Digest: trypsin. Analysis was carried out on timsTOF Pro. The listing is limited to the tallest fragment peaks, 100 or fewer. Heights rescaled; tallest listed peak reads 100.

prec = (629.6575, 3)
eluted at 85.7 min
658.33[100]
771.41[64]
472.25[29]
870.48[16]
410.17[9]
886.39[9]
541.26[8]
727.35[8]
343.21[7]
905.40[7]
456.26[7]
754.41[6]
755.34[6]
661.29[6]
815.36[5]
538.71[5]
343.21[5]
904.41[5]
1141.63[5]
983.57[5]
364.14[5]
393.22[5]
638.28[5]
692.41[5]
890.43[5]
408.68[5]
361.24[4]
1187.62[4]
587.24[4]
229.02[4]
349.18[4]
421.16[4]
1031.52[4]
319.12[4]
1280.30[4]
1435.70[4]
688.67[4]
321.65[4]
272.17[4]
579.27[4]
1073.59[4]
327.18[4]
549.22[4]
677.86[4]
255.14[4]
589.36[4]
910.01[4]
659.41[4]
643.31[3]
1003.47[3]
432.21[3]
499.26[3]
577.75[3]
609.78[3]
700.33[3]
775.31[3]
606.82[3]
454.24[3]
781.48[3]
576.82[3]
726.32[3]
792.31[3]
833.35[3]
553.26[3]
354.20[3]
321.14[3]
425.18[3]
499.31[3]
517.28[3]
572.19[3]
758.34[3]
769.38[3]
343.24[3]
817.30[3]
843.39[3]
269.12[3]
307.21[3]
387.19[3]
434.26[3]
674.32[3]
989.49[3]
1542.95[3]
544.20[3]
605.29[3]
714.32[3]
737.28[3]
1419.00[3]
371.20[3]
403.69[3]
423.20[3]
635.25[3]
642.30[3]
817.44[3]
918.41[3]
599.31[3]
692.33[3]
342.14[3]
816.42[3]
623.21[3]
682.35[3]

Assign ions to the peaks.
272.17: y2 +PR
343.21: y3 +A
472.25: y4 +E
658.33: y5 +W
771.41: y6 +I
870.48: y7 +V
983.57: y8 +L
1141.63: y10 +SA
364.14: b3 +FTD
833.35: b8
904.41: b9 +A
454.24: y4-H2O
815.36: b8-H2O
886.39: b9-H2O
387.19: internal TDIG

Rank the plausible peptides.
FTDIGPDSALVIWEAPR, near certain, 99%

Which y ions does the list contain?
y2, y3, y4, y5, y6, y7, y8 and y10.